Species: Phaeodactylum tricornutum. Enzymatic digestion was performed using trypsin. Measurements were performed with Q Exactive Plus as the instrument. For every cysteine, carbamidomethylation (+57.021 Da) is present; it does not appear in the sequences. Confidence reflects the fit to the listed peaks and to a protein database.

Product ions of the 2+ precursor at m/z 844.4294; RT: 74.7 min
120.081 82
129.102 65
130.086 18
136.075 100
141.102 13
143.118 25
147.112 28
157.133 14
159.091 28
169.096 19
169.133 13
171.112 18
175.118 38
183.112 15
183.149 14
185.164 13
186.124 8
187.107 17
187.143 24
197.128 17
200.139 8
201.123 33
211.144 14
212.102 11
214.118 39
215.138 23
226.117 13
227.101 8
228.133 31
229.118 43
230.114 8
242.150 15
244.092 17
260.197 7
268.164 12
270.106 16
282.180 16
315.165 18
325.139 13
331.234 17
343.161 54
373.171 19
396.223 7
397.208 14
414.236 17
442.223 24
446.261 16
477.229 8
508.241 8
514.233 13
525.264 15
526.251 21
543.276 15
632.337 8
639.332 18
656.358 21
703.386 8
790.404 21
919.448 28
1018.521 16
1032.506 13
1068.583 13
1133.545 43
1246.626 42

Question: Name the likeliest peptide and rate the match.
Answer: GGVEVLDVESAWDALK 0.99

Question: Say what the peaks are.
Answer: 129.102: y(1)-H2O; 130.086: y(1)-NH3; 147.112: y(1); 159.091: W immonium; 186.124: a(3); 214.118: b(3); 260.197: y(2); 315.165: a(4); 331.234: y(3); 343.161: b(4); 414.236: a(5); 442.223: b(5); 446.261: y(4); 632.337: y(5); 790.404: y(7); 919.448: y(8); 1018.521: y(9); 1133.545: y(10); 1246.626: y(11)

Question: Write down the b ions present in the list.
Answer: b3, b4 and b5.

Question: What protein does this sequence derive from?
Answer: Shikimate dehydrogenase (NADP(+)) (PHATRDRAFT_45535, B7FY07), residues 369 to 384.

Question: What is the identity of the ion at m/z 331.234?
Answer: m/z 331.234: y(3), the last 3 residues (ALK), charge 1+.